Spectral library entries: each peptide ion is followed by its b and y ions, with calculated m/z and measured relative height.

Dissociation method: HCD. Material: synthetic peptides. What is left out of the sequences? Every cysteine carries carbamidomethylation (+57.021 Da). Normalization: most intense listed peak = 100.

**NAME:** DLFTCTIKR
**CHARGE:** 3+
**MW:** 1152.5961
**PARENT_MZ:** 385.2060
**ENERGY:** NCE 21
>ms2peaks
175.119 -> 2 [y1]
229.118 -> 10 [b2]
339.192 -> 7 [y5(2+)]
389.716 -> 26 [y6(2+)]
463.250 -> 100 [y7(2+)]
517.346 -> 4 [y4]
677.376 -> 10 [y5]
778.424 -> 2 [y6]
END

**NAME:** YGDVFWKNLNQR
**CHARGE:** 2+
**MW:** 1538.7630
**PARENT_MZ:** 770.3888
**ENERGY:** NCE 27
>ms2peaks
336.119 -> 71 [b3]
417.220 -> 14 [y3]
435.187 -> 29 [b4]
530.305 -> 14 [y4]
553.299 -> 43 [y8(2+)]
582.256 -> 29 [b5]
602.833 -> 71 [y9(2+)]
644.347 -> 86 [y5]
660.346 -> 29 [y10(2+)]
688.857 -> 29 [y11(2+)]
768.335 -> 14 [b6]
772.442 -> 100 [y6]
958.522 -> 100 [y7]
1105.590 -> 71 [y8]
END

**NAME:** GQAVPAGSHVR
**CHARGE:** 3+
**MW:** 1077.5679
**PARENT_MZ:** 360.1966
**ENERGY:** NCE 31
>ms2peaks
175.119 -> 20 [y1]
186.087 -> 28 [b2]
206.127 -> 2 [y3(2+)]
249.643 -> 2 [y4(2+)]
257.124 -> 11 [b3]
274.187 -> 5 [y2]
278.154 -> 6 [y5(2+)]
313.672 -> 10 [y6(2+)]
362.198 -> 100 [y7(2+)]
411.246 -> 5 [y3]
411.733 -> 3 [y8(2+)]
447.251 -> 1 [y9(2+)]
498.278 -> 4 [y4]
555.300 -> 49 [y5]
626.337 -> 55 [y6]
723.390 -> 32 [y7]
END